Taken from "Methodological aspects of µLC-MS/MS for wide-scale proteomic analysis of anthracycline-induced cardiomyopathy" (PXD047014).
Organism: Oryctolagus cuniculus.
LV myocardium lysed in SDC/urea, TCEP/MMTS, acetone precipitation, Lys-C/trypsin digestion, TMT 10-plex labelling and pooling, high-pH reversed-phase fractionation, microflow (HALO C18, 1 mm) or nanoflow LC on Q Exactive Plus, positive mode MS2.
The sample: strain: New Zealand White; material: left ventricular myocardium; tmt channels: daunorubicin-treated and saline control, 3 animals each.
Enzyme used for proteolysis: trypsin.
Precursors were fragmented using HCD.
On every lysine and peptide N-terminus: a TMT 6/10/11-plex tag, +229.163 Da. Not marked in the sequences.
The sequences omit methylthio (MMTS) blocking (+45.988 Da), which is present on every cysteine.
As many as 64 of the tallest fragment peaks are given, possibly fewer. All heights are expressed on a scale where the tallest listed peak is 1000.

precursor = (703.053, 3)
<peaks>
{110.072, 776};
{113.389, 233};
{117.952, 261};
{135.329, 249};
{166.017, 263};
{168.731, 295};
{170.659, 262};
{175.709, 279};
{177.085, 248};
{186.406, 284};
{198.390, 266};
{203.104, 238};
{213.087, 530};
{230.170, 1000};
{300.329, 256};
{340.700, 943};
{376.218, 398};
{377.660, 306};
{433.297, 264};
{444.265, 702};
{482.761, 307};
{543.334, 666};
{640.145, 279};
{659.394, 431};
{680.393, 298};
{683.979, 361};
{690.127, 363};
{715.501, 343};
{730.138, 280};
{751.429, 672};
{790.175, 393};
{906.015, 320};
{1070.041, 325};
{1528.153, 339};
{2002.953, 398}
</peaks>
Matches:
  VDVHAPDVSIEGPEGK	fairly high
Modifications: only the fixed ones | Calculated monoisotopic mass: 2106.1363 Da | Backbone bonds with an ion: 6 of 15 | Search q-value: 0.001 | Neutral mass: 2106.137 Da | Residues whose order the peaks leave open: V1-D2, P6-G12, P13-E14, G15-K16
Labelled peaks:
whole tag 230.170
b4++ 340.700
immonium H 110.072
b2 444.265
b5 751.429
b3 543.334
y4 659.394
b5++ 376.218
b4 680.393
y2 433.297